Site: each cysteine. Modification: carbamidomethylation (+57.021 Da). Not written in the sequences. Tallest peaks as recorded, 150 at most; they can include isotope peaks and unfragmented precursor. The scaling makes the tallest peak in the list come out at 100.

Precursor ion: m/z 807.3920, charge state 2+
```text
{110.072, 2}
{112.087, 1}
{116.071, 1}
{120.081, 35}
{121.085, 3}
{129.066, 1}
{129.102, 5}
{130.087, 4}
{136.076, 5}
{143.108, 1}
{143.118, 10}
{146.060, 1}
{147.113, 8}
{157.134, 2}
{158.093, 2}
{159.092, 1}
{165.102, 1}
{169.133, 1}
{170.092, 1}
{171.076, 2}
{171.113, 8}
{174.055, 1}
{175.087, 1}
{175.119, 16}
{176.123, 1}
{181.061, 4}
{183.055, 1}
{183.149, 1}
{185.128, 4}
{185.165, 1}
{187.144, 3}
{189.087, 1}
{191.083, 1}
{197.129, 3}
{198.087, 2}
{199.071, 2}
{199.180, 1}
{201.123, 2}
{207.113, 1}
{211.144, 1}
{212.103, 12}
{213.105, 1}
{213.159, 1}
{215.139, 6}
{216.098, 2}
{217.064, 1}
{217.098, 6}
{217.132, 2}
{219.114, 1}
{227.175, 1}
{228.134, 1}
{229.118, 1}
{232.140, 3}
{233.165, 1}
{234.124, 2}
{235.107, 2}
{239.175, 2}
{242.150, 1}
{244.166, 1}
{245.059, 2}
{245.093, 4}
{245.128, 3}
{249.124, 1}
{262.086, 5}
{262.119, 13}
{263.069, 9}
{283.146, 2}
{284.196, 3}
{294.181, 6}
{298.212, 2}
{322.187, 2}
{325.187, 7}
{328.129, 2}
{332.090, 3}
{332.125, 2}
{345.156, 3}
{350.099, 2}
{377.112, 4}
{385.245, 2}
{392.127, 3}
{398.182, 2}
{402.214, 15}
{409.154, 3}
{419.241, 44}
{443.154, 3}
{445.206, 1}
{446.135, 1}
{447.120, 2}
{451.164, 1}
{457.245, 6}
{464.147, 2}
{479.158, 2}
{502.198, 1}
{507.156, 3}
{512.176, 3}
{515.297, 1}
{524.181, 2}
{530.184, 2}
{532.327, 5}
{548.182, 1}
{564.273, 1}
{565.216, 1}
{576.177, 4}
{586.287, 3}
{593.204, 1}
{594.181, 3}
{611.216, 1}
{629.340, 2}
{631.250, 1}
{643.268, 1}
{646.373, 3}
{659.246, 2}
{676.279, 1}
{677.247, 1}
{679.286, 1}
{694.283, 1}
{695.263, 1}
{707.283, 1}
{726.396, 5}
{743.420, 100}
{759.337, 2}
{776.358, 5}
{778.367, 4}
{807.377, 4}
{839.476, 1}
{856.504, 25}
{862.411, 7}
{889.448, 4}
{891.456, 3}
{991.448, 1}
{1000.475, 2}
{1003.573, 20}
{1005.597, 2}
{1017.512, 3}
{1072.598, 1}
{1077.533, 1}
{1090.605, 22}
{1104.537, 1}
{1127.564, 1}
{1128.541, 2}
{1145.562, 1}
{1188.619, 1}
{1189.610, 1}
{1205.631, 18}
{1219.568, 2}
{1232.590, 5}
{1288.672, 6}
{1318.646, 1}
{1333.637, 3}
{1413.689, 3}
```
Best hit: FNM[Oxidation]DSFLPNIPFR (very high)
Modifications: oxidation on M3; Elemental formula: C75H108N18O20S; Monoisotopic mass: 1612.7708 Da; Precursor error: -0.8 ppm; Backbone bonds with an ion: 11 of 12; From protein: SFRICE_024866 (SFRICE_024866, A0A2H1VTF8); Organism: Spodoptera frugiperda
Matched peaks:
y6+ 743.42
y3+ 419.24
immonium F 120.08
y7+ 856.50
y9+ 1090.61
y8+ 1003.57
y10+ 1205.63
y1+ 175.12
y3-NH3+ 402.21
b2+ 262.12
int. PN 212.10
int. M[Oxidation]D 263.07
int. LPN 325.19
y11-CH4SO+ 1288.67
int. SF-H2O 217.10
y6-NH3+ 726.40
int. NM[Oxidation] 262.09
y4+ 532.33
int. NM[Oxidation]D 377.11
b2-NH3+ 245.09
b3-NH3+ 392.13
int. M[Oxidation]DS-H2O 332.09
b3+ 409.15
b4-NH3+ 507.16
immonium F isotope 121.09
int. PF 245.13
b5-NH3+ 594.18
y5+ 646.37
b3-CH4SO+ 345.16
int. M[Oxidation]DS 350.10
int. SF 235.11
int. PF-CO 217.13
y2+ 322.19
a2+ 234.12
int. NM[Oxidation]DS 464.15
b4+ 524.18
y1-NH3+ 158.09
y5-NH3+ 629.34
int. NI 228.13
b5+ 611.22
y4-NH3+ 515.30
y7-NH3+ 839.48
immonium R-NH3 112.09
int. PN isotope 213.11
y9-H2O+ 1072.60
b5-H2O+ 593.20
y1+ isotope 176.12
int. LP-CO 183.15
int. SF-CO 207.11
b6-CH4SO+ 694.28
int. LP 211.14

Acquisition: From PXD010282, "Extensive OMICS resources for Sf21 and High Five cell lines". The study's record names Spodoptera frugiperda and Trichoplusia ni. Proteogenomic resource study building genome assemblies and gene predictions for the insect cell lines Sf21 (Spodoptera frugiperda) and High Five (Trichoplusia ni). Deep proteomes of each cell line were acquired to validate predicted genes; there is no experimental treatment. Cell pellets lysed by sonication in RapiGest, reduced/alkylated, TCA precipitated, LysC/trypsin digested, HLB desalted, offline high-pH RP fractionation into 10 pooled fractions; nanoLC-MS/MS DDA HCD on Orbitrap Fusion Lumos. Experimental condition: strain: Sf21; material: cells; extract: tryptic peptides, high pH reversed-phase prefractionated; method: MaxQuant Andromeda peak list, HCD FTMS. Cleaved with trypsin. Fragment m/z values are singly charged equivalents where a charge could be assigned, and as recorded otherwise.